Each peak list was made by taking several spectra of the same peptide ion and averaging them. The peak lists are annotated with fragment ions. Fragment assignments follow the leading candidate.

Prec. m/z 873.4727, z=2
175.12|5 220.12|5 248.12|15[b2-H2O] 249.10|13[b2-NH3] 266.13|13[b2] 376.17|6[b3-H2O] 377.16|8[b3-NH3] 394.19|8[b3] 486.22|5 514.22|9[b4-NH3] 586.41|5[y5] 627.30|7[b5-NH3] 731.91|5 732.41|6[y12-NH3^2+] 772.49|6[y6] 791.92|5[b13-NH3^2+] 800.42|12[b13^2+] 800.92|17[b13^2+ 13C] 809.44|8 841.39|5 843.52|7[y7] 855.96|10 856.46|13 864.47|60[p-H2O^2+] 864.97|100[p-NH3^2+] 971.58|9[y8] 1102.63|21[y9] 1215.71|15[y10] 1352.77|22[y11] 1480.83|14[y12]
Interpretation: QHQHLMQAWAIVRK
Est. probability: 0.99

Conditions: The biological material was derived from Escherichia coli. Peptides were fragmented with HCD.